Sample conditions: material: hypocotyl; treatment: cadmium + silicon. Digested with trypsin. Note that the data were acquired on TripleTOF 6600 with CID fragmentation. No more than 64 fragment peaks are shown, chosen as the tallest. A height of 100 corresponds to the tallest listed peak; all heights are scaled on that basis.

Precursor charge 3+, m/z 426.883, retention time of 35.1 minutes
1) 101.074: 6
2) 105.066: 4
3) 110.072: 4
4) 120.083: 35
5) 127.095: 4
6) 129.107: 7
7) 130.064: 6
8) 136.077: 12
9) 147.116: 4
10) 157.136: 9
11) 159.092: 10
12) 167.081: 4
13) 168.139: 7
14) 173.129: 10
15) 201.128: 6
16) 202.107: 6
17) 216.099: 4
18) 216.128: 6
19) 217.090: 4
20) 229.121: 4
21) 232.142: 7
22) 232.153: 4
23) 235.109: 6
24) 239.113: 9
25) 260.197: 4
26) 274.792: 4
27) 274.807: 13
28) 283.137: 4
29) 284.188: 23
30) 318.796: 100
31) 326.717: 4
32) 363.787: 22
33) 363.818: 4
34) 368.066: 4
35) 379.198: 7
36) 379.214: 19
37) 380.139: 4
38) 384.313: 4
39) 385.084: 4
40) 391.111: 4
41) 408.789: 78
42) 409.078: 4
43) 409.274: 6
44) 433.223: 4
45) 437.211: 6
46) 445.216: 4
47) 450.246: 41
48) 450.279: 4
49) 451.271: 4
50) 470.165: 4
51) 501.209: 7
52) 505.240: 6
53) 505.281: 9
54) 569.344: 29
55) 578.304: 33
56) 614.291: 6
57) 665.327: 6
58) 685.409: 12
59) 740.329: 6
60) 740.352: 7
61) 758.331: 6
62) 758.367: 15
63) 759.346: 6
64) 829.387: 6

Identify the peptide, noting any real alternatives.
* THFDLSGAAFGR | 0.99

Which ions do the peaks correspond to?
450.25	y4
120.08	Imm-F
578.30	y6
379.21	y3
239.11	b2
232.14	y2
501.21	b4
614.29	b5
665.33	y7
740.33	b7-H2O
829.39	b8
110.07	Imm-H
216.10	int(SGA)
433.22	y4-NH3

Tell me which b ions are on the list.
b2, b4, b5 and b8.